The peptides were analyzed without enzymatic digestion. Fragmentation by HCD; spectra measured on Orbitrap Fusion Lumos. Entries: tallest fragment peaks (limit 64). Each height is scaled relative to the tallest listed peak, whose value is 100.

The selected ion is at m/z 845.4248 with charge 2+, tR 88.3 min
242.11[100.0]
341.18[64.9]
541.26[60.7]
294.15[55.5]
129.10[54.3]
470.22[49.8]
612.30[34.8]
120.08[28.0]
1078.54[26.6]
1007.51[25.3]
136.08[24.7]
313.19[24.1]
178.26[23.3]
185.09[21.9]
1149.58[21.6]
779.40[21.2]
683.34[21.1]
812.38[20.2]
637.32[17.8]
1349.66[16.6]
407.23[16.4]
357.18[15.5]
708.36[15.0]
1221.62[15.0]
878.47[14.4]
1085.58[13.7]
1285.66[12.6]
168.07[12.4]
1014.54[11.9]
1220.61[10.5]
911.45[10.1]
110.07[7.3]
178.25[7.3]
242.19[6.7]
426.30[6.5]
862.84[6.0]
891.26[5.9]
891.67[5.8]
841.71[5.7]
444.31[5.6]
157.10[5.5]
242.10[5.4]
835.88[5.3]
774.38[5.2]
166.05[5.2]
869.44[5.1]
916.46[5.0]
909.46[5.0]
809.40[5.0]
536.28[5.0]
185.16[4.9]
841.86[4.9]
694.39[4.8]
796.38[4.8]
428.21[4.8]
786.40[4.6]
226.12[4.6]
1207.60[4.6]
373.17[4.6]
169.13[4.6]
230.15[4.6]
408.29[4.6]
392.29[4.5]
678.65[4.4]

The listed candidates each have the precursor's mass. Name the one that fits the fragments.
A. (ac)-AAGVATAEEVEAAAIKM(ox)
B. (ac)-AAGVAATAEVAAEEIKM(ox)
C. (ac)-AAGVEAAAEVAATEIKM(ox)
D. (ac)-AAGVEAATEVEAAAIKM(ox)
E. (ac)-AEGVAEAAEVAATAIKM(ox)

(ac)-AAGVEAAAEVAATEIKM(ox), labeled C. The counts of b and y ions that match are 7 for A, 9 for B, 22 for C, 13 for D and 5 for E.

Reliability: 99%
Labelled peaks:
mz,ion
166.05,y1
294.15,y2
407.23,y3
536.28,y4
637.32,y5
708.36,y6
779.40,y7
878.47,y8
1007.51,y9
1078.54,y10
1149.58,y11
1220.61,y12
1349.66,y13
185.09,b2
242.11,b3
341.18,b4
470.22,b5
541.26,b6
612.30,b7
683.34,b8
812.38,b9
911.45,b10
230.15,y2-64
1014.54,y10-64
1085.58,y11-64
1285.66,y13-64
157.10,a2
313.19,a4
242.19,IK internal
357.18,AGVE internal
373.17,AATE internal
1221.62,y12+i